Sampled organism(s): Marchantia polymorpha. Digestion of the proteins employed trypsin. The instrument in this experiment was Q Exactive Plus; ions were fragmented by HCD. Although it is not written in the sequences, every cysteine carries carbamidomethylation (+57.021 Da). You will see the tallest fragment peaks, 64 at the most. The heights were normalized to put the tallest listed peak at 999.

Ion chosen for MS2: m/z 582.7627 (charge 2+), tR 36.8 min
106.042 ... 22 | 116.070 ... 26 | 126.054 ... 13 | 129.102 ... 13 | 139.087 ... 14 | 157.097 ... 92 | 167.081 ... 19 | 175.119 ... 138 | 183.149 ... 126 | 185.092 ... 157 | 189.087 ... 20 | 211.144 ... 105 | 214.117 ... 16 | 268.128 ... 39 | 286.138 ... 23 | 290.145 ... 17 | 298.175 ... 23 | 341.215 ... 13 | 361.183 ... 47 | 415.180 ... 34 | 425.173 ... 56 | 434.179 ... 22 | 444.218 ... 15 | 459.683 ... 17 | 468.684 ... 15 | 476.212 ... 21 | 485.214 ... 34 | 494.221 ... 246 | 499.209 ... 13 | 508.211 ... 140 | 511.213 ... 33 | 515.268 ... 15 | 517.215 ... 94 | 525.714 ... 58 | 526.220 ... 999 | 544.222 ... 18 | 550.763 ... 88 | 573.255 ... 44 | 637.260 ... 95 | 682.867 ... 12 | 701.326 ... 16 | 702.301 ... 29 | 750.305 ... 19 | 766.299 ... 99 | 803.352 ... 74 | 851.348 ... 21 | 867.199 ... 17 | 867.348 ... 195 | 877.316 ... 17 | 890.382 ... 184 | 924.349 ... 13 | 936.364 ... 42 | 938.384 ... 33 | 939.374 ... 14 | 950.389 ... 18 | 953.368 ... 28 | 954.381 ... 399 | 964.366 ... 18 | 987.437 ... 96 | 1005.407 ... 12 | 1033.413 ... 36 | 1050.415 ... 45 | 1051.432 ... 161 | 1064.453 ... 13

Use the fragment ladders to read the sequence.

The neutral mass calculated from the precursor m/z 582.7627 and charge 2+ is 1163.511 Da.

Here is the y series, read from the C-terminus and starting from water plus a proton (19.018):
y1 175.119: +156.101 = R
y2 290.145: +115.026 = D
y3 361.183: +71.038 = A
y4 508.211: +147.028 = M(+15.99)
y5 637.260: +129.049 = E
y6 766.299: +129.039 = E
y7 867.348: +101.049 = T
y8 954.381: +87.033 = S
y9 1051.432: +97.051 = P
Last y ion to whole peptide (MH+): 113.09 = L/I

b ions: N-terminus first, starting mass one proton (1.007):
b2 211.144: +210.137 = perhaps L/I + P (order unknown)
b3 298.175: +87.031 = S

Result: IPSTEEM[Oxidation]ADR, 1163.513 Da (calculated). These steps cannot tell L from I.

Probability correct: 0.99
Fragment ions:
157.097 internal PS-CO
167.081 internal PS-H2O
175.119 y1+
183.149 a2+
185.092 internal PS
189.087 internal ST
211.144 b2+
268.128 internal PST-H2O
286.138 internal PST
290.145 y2+
298.175 b3+
361.183 y3+
415.180 internal PSTE
425.173 y7-H2O++
434.179 y7++
444.218 y4-CH4SO+
468.684 y8-H2O++
494.221 y9-CH4SO++
508.211 y4+
517.215 y9-H2O++
526.220 y9++
544.222 internal PSTEE
550.763 parent-CH4SO++
637.260 y5+
702.301 y6-CH4SO+
766.299 y6+
803.352 y7-CH4SO+
867.348 y7+
890.382 y8-CH4SO+
936.364 y8-H2O+
954.381 y8+
987.437 y9-CH4SO+
1033.413 y9-H2O+
1051.432 y9+